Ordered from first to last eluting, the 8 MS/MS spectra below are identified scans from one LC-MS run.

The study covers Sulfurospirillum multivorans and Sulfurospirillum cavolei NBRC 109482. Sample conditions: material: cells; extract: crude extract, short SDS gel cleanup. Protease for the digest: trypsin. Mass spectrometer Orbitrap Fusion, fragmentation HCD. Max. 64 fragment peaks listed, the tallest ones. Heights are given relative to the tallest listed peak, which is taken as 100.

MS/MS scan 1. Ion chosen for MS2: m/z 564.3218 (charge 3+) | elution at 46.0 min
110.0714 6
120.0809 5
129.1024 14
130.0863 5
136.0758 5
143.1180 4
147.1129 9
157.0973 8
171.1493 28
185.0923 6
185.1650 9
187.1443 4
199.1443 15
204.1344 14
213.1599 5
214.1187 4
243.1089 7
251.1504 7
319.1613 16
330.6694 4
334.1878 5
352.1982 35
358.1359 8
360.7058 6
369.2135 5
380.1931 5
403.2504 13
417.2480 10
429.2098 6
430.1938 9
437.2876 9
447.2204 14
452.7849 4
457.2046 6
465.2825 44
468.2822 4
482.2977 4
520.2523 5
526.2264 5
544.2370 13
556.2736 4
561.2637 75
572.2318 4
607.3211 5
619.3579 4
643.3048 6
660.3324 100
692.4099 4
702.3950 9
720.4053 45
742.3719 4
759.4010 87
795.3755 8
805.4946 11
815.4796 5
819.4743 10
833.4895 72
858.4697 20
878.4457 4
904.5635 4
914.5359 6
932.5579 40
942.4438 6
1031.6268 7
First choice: ITHLPTGLVVVNQDGK
Conf.: 0.90
Lower-ranked matches: ITHLPTGIVVVNQDGK (0.05)
The sequence fits with Ile and with Leu.
Formula: C75H127N21O23
Stretches of unproven order: I1-H3, P5-G7
Peaks accounted for, assuming the first: 110.0714 is imm H; 129.1024 is y1-H2O; 130.0863 is y1-NH3; 147.1129 is y1; 171.1493 is int(VV-CO); 185.1650 is int(LV-CO); 187.1443 is a2; 199.1443 is int(VV); 204.1344 is y2; 213.1599 is int(LV); 214.1187 is int(VN); 243.1089 is int(NQ); 251.1504 is int(HL); 319.1613 is y3; 330.6694 is y6^2+; 334.1878 is b3-H2O; 352.1982 is b3; 358.1359 is int(NQD); 360.7058 is b7^2+; 369.2135 is int(LPTG); 417.2480 is b8^2+; 429.2098 is y4-H2O; 430.1938 is y4-NH3; 437.2876 is a4; 447.2204 is y4; 457.2046 is int(VNQD); 465.2825 is b4; 468.2822 is int(PTGLV); 544.2370 is y5-NH3; 561.2637 is y5; 643.3048 is y6-NH3; 660.3324 is y6; 692.4099 is a7; 702.3950 is b7-H2O; 720.4053 is b7; 742.3719 is y7-NH3; 759.4010 is y7; 805.4946 is a8; 815.4796 is b8-H2O; 833.4895 is b8; 858.4697 is y8; 904.5635 is a9; 932.5579 is b9; 1031.6268 is b10

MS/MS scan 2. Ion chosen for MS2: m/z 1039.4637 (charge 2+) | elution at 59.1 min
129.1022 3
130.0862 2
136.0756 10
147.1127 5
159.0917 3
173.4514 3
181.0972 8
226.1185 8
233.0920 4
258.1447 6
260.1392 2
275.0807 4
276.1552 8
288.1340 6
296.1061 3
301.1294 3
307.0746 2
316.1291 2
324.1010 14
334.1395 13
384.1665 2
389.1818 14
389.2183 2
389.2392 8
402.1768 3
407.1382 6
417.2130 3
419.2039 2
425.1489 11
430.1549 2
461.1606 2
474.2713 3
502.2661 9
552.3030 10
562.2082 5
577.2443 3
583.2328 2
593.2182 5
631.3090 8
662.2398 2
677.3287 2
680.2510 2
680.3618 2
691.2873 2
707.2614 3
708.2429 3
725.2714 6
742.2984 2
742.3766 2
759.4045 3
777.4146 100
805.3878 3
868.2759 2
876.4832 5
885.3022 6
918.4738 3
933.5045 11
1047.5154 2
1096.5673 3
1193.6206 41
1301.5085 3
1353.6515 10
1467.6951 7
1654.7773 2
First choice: YC[+57.0215]TWNC[+57.0215]PYGVPQYIEK
Conf.: 0.99
Formula: C95H132N22O27S2
Stretches of unproven order: Y1-C2
Peaks accounted for: 129.1022 is y1-H2O; 130.0862 is y1-NH3; 136.0756 is imm Y; 147.1127 is y1; 159.0917 is imm W; 226.1185 is int(PQ); 258.1447 is y2-H2O; 260.1392 is int(TW-CO); 275.0807 is int(NC[+57.0215]); 276.1552 is y2; 288.1340 is int(TW); 296.1061 is a2; 301.1294 is int(WN); 324.1010 is b2; 384.1665 is int(TWN-H2O); 389.1818 is int(PQY); 389.2392 is y3; 402.1768 is int(TWN); 407.1382 is b3-H2O; 417.2130 is int(PYGV); 425.1489 is b3; 461.1606 is int(WNC[+57.0215]); 502.2661 is int(PQYI); 552.3030 is y4; 562.2082 is int(C[+57.0215]TWN); 593.2182 is b4-H2O; 631.3090 is int(PQYIE); 677.3287 is y11^2+; 680.3618 is y5; 707.2614 is b5-H2O; 708.2429 is b5-NH3; 725.2714 is b5; 759.4045 is y6-H2O; 777.4146 is y6; 868.2759 is b6-NH3; 876.4832 is y7; 885.3022 is b6; 933.5045 is y8; 1096.5673 is y9; 1193.6206 is y10; 1301.5085 is b10; 1353.6515 is y11; 1467.6951 is y12

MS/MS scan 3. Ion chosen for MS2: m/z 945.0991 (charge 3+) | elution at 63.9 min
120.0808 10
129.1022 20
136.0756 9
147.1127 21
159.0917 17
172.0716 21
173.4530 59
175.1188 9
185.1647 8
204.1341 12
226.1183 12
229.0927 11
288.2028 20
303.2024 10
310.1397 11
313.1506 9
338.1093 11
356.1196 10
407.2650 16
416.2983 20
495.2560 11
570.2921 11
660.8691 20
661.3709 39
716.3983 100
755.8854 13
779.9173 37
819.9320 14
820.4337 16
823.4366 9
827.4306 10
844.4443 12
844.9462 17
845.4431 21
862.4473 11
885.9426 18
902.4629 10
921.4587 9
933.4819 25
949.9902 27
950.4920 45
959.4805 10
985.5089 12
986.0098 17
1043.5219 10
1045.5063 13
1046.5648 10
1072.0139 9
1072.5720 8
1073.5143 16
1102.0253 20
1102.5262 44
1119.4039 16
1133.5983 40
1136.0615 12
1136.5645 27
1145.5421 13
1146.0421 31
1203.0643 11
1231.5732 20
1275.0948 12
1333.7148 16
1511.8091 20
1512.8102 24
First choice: NGGGSGNSGGGDNDNRTPFNIEPPDFLK
Conf.: 0.90
Formula: C118H177N37O45
Stretches of unproven order: N1-G2, G4-N7, G10-D14, N15-F19, N20-I21, P23-D25, F26-L27
Peaks accounted for: 120.0808 is imm F; 129.1022 is y1-H2O; 147.1127 is y1; 172.0716 is b2; 204.1341 is y3^2+; 229.0927 is b3; 310.1397 is int(PPD); 356.1196 is b5-NH3; 407.2650 is y3; 570.2921 is int(PPDFL); 716.3983 is y6; 827.4306 is y7-H2O; 844.4443 is y14^2+; 844.9462 is y14^2+ isotope; 845.4431 is y7; 1072.5720 is y9; 1073.5143 is y19^2+; 1102.0253 is y20^2+; 1102.5262 is y20^2+ isotope; 1145.5421 is y21^2+; 1146.0421 is y21^2+ isotope

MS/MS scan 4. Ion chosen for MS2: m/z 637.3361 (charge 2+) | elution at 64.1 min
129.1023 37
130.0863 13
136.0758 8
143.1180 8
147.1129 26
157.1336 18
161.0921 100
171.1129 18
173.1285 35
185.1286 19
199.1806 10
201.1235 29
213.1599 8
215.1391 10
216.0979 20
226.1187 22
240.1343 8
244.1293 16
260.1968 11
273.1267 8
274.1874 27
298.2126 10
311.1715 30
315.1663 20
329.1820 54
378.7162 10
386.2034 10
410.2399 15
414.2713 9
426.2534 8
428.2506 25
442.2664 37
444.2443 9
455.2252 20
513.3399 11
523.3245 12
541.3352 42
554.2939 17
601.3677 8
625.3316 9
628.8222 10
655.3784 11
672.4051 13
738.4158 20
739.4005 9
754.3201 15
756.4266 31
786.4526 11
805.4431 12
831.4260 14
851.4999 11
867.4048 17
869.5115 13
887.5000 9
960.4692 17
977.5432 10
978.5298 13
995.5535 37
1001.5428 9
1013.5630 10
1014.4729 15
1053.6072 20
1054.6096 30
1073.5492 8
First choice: SLIESFVTSYK
Conf.: 0.90
Formula: C59H92N12O19
Stretches of unproven order: S1-L2, S5-Y10
Peaks accounted for: 129.1023 is y1-H2O; 130.0863 is y1-NH3; 136.0758 is imm Y; 147.1129 is y1; 173.1285 is a2; 201.1235 is b2; 628.8222 is prec-NH3^2+; 831.4260 is y7; 960.4692 is y8; 1073.5492 is y9
Another precursor seems to contribute: LSQLVNTLGSVAA/2 at m/z 636.86, with 161.0921 is y2; 329.1820 is b3; 442.2664 is b4; 541.3352 is b5; 655.3784 is b6; 756.4266 is b7; 869.5115 is b8; 1013.5630 is b10

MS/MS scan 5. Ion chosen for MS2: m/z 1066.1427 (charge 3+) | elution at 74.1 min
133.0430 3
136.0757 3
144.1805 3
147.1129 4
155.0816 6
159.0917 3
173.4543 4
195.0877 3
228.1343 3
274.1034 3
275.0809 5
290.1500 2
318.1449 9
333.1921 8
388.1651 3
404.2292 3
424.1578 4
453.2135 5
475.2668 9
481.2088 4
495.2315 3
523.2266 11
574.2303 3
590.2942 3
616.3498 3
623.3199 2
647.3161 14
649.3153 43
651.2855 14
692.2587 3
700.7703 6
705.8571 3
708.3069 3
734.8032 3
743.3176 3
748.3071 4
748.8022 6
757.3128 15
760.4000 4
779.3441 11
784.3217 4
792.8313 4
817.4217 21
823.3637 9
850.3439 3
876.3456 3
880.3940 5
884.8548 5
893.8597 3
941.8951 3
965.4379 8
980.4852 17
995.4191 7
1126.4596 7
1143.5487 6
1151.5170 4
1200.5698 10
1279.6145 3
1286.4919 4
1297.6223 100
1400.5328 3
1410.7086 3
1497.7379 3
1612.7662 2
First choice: GHDNVQGATDMC[+57.0215]NLADSLPGYYGLGDAAWK
Conf.: 0.99
Formula: C137H202N38O47S2
Stretches of unproven order: G1-H2, D3-N4
Peaks accounted for: 133.0430 is imm C(cam); 136.0757 is imm Y; 147.1129 is y1; 155.0816 is int(PG); 159.0917 is imm W; 195.0877 is b2; 228.1343 is int(VQ); 274.1034 is int(ADS); 275.0809 is int(C[+57.0215]N); 318.1449 is int(PGY); 333.1921 is y2; 388.1651 is int(C[+57.0215]NL); 404.2292 is y3; 424.1578 is b4; 475.2668 is y4; 481.2088 is int(PGYY); 495.2315 is a5; 523.2266 is b5; 590.2942 is y5; 647.3161 is y6; 649.3153 is y12^2+; 651.2855 is b6; 692.2587 is b13-NH3^2+; 700.7703 is b13^2+; 705.8571 is y13^2+; 708.3069 is b7; 748.3071 is b14-H2O^2+; 748.8022 is b14-NH3^2+; 757.3128 is b14^2+; 760.4000 is y7; 779.3441 is b8; 784.3217 is b15-NH3^2+; 792.8313 is b15^2+; 817.4217 is y8; 850.3439 is b16^2+; 880.3940 is b9; 884.8548 is b17-H2O^2+; 893.8597 is b17^2+; 941.8951 is b18-NH3^2+; 980.4852 is y9; 995.4191 is b10; 1126.4596 is b11; 1143.5487 is y10; 1200.5698 is y11; 1279.6145 is y12-H2O; 1286.4919 is b12; 1297.6223 is y12; 1400.5328 is b13; 1410.7086 is y13; 1497.7379 is y14; 1612.7662 is y15

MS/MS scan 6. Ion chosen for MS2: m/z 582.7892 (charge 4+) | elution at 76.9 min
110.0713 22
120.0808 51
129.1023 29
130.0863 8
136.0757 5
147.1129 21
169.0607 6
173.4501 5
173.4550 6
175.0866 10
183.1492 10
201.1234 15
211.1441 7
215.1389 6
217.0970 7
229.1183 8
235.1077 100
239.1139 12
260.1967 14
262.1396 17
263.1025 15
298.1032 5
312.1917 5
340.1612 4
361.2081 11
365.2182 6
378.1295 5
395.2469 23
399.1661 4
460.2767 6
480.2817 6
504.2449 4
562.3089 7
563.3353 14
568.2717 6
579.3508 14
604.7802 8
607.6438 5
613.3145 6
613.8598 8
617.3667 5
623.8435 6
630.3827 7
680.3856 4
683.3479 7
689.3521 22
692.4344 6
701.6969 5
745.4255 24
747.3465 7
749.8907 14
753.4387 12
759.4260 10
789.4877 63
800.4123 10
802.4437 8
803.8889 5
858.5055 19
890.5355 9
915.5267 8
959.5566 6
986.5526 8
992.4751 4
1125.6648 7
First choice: DFDITHTPMFHQVEGLVVDK
Conf.: 0.99
Formula: C105H158N26O32S
Stretches of unproven order: D1-F2, T5-H6, P8-F10, Q12-V13, G15-L16
Peaks accounted for: 110.0713 is imm H; 120.0808 is imm F; 129.1023 is y1-H2O; 130.0863 is y1-NH3; 147.1129 is y1; 201.1234 is int(DI-CO); 215.1389 is int(IT); 229.1183 is int(DI); 235.1077 is a2; 239.1139 is int(TH); 262.1396 is y2; 263.1025 is b2; 340.1612 is int(THT); 361.2081 is y3; 378.1295 is b3; 460.2767 is y4; 562.3089 is y10^2+; 613.3145 is y16^3+; 630.3827 is y6; 689.3521 is y18^3+; 749.8907 is y13^2+; 759.4260 is y7; 800.4123 is y14^2+; 986.5526 is y9

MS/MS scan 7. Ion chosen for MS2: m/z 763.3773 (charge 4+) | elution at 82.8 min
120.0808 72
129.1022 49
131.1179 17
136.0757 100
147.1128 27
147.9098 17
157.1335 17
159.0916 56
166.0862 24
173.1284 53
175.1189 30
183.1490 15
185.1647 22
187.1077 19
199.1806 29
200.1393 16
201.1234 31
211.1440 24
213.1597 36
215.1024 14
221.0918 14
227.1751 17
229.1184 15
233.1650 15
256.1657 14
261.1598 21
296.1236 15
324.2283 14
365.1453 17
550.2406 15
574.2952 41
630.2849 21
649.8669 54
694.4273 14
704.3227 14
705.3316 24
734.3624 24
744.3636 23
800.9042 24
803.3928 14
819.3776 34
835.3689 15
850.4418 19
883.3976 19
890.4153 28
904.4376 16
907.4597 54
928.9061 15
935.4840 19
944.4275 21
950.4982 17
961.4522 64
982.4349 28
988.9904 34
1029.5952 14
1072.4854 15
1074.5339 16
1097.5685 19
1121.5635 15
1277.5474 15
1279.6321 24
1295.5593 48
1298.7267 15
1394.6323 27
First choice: KKC[+57.0215]ELDGINLNSDIVNYIAANMGDNIR
Conf.: 0.90
Formula: C128H212N38O44S2
Stretches of unproven order: C3-D13, G23-I26
Peaks accounted for: 129.1022 is b2^2+; 136.0757 is imm Y; 175.1189 is y1; 256.1657 is int(IAA); 574.2952 is y5; 705.3316 is y6; 744.3636 is b13^2+; 800.9042 is b14^2+; 819.3776 is y7; 850.4418 is b15^2+; 890.4153 is y8; 907.4597 is b16^2+; 944.4275 is y9-NH3; 961.4522 is y9; 988.9904 is b17^2+; 1074.5339 is y10

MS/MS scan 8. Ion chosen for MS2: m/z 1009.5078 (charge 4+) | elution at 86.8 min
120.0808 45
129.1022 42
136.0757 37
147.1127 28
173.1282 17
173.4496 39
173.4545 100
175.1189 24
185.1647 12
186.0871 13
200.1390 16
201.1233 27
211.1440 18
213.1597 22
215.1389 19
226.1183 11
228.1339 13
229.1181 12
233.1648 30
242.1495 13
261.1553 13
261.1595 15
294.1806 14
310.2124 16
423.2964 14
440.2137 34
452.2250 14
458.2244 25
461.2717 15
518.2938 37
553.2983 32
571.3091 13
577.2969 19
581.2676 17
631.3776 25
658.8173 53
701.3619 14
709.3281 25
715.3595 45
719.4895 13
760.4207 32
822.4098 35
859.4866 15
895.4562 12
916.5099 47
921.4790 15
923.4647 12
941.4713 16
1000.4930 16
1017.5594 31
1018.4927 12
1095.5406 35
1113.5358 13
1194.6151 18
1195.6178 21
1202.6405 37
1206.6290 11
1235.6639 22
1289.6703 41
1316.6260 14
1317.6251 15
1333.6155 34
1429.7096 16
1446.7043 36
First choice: ELGIYHDIFNNLISSNNNFQNANLSGGATGVEIGSINK
Conf.: 0.90
Formula: C175H272N50O60
Stretches of unproven order: E1-I8, F9-N11, I13-L24, G26-A28, S35-I36
Peaks accounted for: 120.0808 is imm F; 129.1022 is y1-H2O; 136.0757 is imm Y; 147.1127 is y1; 186.0871 is int(GGA); 215.1389 is a2; 261.1553 is y2; 461.2717 is y4; 518.2938 is y5; 631.3776 is y6; 658.8173 is b11^2+; 715.3595 is b12^2+; 760.4207 is y7; 859.4866 is y8; 916.5099 is y9; 923.4647 is b8-H2O; 941.4713 is b8; 1017.5594 is y10; 1202.6405 is y13; 1289.6703 is y14; 1316.6260 is b11; 1317.6251 is b11 isotope; 1429.7096 is b12